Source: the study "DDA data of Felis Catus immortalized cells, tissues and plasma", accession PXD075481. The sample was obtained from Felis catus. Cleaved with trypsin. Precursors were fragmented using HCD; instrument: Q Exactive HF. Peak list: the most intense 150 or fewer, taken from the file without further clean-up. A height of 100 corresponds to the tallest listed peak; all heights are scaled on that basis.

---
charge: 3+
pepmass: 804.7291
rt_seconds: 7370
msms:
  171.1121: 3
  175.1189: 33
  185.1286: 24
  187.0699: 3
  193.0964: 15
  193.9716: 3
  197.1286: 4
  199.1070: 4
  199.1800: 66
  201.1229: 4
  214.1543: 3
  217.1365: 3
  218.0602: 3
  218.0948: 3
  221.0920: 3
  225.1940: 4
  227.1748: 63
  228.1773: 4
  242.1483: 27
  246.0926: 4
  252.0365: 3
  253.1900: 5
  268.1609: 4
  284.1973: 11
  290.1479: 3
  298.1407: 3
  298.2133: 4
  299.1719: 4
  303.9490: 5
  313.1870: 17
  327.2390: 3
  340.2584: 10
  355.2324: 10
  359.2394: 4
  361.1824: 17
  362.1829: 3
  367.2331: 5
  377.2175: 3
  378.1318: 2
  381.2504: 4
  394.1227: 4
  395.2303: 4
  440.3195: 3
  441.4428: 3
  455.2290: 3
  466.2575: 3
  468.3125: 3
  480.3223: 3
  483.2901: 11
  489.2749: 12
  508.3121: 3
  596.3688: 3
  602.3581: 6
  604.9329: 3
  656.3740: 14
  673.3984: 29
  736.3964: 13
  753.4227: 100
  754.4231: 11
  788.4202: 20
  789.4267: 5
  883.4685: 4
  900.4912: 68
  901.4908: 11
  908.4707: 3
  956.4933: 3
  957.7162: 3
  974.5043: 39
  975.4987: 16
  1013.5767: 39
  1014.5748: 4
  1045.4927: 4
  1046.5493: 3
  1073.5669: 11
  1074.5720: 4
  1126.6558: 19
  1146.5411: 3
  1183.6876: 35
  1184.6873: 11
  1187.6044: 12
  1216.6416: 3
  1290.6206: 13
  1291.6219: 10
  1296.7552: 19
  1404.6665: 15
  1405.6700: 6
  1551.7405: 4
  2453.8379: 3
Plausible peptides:
  LLLAGYDDFNCNVWDALKADR (confidence 99%)
Mods: none; Molecular formula: C108H162N28O33S; Calculated mass: 2411.1580 Da; Precursor error: +3.1 ppm; Intensity explained: 49%; Source protein: G protein subunit beta 1 (GNB1, A0ABI8AFA2); Location: 284-304; Species: Felis catus; Order taken from the database: A4-G5, Y6-D8
Fragment annotation: [(175.1189, "y1"), (185.1286, "int(LA)"), (187.0699, "int(DA)"), (193.0964, "int(GY-CO)"), (199.1800, "a2"), (218.0602, "int(NC)"), (221.0920, "int(GY)"), (227.1748, "b2"), (228.1773, "b2 M+1"), (242.1483, "int(LAG)"), (290.1479, "y2"), (298.2133, "int(LLA)"), (340.2584, "b3"), (355.2324, "int(LLAG)"), (361.1824, "y3"), (362.1829, "y3 M+1"), (394.1227, "int(YDD)"), (440.3195, "a5"), (468.3125, "b5"), (489.2749, "y4"), (602.3581, "y5"), (656.3740, "y6-NH3"), (673.3984, "y6"), (788.4202, "y7"), (789.4267, "y7 M+1"), (956.4933, "y8-H2O"), (974.5043, "y8"), (1073.5669, "y9"), (1074.5720, "y9 M+1"), (1187.6044, "y10"), (1290.6206, "y11"), (1291.6219, "y11 M+1"), (1404.6665, "y12"), (1405.6700, "y12 M+1"), (1551.7405, "y13")]